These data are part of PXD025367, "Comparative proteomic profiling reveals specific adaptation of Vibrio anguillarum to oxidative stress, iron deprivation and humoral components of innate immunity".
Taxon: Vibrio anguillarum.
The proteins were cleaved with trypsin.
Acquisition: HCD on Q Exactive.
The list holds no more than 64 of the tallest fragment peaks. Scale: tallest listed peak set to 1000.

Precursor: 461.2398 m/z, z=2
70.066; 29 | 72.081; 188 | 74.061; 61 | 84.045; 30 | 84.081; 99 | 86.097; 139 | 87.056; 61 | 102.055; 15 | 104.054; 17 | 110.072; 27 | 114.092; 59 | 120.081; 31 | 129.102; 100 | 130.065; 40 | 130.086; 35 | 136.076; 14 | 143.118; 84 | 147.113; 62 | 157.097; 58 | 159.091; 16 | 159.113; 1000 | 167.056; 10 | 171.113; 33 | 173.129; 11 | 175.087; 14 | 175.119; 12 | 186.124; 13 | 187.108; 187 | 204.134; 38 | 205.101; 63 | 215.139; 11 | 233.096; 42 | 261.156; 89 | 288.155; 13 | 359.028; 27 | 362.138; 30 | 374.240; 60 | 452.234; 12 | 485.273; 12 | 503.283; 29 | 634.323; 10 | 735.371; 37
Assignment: SVTMELGGK, secure, 99%
Modifications: none
Formula: C38H68N10O14S
Error: +1.4 ppm
Backbone bonds with an ion: 7 of 8
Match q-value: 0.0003
Precursor neutral mass: 920.465 Da
Peak labels: 147.113 = y1; 204.134 = y2; 261.156 = y3; 374.240 = y4; 503.283 = y5; 634.323 = y6; 735.371 = y7; 187.108 = b2; 288.155 = b3; 129.102 = y1-18; 130.086 = y1-17; 186.124 = y2-18; 485.273 = y5-18; 159.113 = a2; 452.234 = prec-18^2; 143.118 = int. LG-28; 171.113 = int. LG; 205.101 = int. TM-28; 233.096 = int. TM; 362.138 = int. TME; 72.081 = imm V; 74.061 = imm T; 84.045 = imm E-18; 84.081 = imm K-17; 86.097 = imm L/I; 102.055 = imm E; 104.054 = imm M